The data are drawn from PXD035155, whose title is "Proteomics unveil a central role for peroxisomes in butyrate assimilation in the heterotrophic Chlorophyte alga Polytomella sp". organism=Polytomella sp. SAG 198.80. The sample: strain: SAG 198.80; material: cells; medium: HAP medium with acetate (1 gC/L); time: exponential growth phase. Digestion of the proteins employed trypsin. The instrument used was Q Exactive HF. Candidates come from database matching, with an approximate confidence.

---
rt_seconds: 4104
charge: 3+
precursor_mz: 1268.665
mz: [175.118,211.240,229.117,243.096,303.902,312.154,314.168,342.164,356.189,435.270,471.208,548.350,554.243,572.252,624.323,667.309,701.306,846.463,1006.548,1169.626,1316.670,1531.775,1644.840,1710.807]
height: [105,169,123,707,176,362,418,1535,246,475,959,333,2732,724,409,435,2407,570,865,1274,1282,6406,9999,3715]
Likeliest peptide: [Acetyl]-AEVETFAFQAEINQLLSLIINTFYSNKEIFLR
Match confidence: 0.90
Mods: acetylation on the N-terminus
Molecular formula: C177H271N41O52
Calculated monoisotopic mass: 3802.9822 Da
Share of listed intensity explained: 51%
Bond coverage: 9 of 31
Protein match: Histidine kinase/HSP90-like ATPase domain-containing protein (PPAR00522_LOCUS4329, A0A7S0YC02)
Location: 2-33
Fragment annotation: 175.118 y1 | 435.270 y3 | 548.350 y4 | 1169.626 y9 | 1531.775 y12 | 243.096 b2 | 342.164 b3 | 471.208 b4 | 572.252 b5 | 554.243 b5-H2O | 701.306 b6-H2O | 314.168 a3 | 229.117 int. EV | 356.189 int. INQ